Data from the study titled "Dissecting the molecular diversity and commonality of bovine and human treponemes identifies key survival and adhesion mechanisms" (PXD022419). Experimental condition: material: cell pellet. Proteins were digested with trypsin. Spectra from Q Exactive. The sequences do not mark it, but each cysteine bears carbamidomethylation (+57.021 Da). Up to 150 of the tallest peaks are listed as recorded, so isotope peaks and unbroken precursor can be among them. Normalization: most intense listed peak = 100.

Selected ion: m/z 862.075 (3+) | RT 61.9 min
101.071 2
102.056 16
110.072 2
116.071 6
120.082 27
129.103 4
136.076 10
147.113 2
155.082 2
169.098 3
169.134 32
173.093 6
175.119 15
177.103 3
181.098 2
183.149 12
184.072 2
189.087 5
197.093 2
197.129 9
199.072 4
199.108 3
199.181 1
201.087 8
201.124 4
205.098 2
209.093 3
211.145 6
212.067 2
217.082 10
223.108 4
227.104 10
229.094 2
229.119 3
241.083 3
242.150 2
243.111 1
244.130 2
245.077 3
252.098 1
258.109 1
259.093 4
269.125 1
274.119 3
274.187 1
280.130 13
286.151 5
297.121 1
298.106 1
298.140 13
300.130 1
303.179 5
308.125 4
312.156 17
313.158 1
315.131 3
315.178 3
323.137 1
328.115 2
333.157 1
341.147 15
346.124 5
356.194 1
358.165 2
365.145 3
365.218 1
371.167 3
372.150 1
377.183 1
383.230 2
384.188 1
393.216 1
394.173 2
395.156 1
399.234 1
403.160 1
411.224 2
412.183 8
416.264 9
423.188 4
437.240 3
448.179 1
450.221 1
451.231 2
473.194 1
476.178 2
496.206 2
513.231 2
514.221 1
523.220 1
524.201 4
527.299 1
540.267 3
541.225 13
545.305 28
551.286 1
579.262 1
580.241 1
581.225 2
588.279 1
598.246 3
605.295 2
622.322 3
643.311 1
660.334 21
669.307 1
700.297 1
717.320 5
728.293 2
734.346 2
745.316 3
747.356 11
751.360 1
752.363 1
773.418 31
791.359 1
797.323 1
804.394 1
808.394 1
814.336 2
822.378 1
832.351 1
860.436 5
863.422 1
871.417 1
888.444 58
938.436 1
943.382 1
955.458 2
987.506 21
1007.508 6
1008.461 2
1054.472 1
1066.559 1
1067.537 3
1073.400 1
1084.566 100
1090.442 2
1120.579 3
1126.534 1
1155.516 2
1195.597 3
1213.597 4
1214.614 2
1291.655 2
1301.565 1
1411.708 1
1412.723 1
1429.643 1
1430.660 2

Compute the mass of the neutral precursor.
A neutral mass of 2583.203 Da follows from (m/z − 1.00728) × 3.

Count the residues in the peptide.
It has 23 residues.

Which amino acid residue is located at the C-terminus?
The residue is arginine (R).

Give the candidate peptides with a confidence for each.
EAPLPENAEGFSEEPVDIDELQR
Estimated probability: 0.98

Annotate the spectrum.
101.071,imm. Q
102.056,a1
120.082,imm. F
169.098,internal AP
169.134,internal PV-CO
173.093,a2
175.119,y1
177.103,internal GF-CO
183.149,internal PL-CO
189.087,internal SE-CO
197.129,internal PV
199.072,internal SE-H2O
199.108,internal PE-CO
201.087,b2
201.124,internal DI-CO
205.098,internal GF
209.093,internal PE-H2O
211.145,internal PL
217.082,internal SE
227.104,internal PE
229.119,internal DI
241.083,internal EE-H2O
242.150,internal LQ
245.077,internal DE
258.109,internal AEG
259.093,internal EE
280.130,b3-H2O
286.151,y2-NH3
297.121,internal ENA-H2O
298.140,b3
303.179,y2
312.156,internal PVD
313.158,internal PVD 13C
315.131,internal ENA
323.137,internal PEN-H2O
328.115,internal SEE-H2O
341.147,internal PEN
346.124,internal SEE
372.150,internal NAEG
383.230,a4
393.216,b4-H2O
399.234,y3-NH3
411.224,b4
412.183,internal PENA
416.264,y3
437.240,internal PLPE
527.299,y4-H2O
540.267,internal PVDID
541.225,internal PENAE
545.305,y4
551.286,internal PLPEN
598.246,internal PENAEG
622.322,internal PLPENA
643.311,y5-NH3
660.334,y5
669.307,internal PVDIDE
751.360,b7
752.363,b7 13C
773.418,y6
804.394,b8-H2O
808.394,y14-H2O++
871.417,y7-NH3
888.444,y7
987.506,y8
1008.461,b10
1066.559,y9-H2O
1067.537,y9-NH3
1084.566,y9
1195.597,y10-H2O
1213.597,y10